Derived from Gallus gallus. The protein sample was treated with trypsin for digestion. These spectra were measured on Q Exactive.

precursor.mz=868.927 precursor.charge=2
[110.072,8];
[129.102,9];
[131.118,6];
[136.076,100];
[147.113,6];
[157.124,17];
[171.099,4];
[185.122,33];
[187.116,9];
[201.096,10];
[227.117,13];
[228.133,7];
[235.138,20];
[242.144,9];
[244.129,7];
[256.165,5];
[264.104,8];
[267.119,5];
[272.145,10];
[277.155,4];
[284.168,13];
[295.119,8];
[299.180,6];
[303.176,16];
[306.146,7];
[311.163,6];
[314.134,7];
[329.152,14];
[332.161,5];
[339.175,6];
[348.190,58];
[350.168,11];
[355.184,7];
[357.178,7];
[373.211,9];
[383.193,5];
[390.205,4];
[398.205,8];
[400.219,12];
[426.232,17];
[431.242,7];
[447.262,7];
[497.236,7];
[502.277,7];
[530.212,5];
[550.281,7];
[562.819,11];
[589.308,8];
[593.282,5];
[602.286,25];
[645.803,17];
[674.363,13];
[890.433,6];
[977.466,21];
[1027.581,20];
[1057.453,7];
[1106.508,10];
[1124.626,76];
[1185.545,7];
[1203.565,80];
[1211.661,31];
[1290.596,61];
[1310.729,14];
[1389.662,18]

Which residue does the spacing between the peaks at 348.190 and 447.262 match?
Between the peaks lies a gap of 99.072, matching valine (V), for which the residue mass is 99.068.

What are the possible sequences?
ALYVSPESTDTAAFHK, probability 99%

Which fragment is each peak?
* 147.11 = y1 +K
* 284.17 = y2 +H
* 431.24 = y3 +F
* 502.28 = y4 +A
* 674.36 = y6 +TA
* 890.43 = y8 +TD
* 977.47 = y9 +S
* 1106.51 = y10 +E
* 1203.57 = y11 +P
* 602.29 = y11++
* 1290.60 = y12 +S
* 645.80 = y12++
* 1389.66 = y13 +V
* 348.19 = b3 +ALY
* 447.26 = b4 +V
* 129.10 = y1-H2O
* 1185.55 = y11-H2O
* 593.28 = y11-H2O++
* 244.13 = int TAA
* 277.16 = int LY
* 314.13 = int SPE
* 332.16 = int YVS-H2O
* 350.17 = int YVS
* 530.21 = int PESTD
* 110.07 = imm(H)
* 136.08 = imm(Y)

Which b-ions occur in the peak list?
b3 and b4.

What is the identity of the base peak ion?
The signal at m/z 136.076 is annotated imm(Y): the immonium ion of tyrosine.

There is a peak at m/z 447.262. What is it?
m/z 447.262: b4, the first 4 residues (ALYV), charge 1+.

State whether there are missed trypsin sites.
None were missed.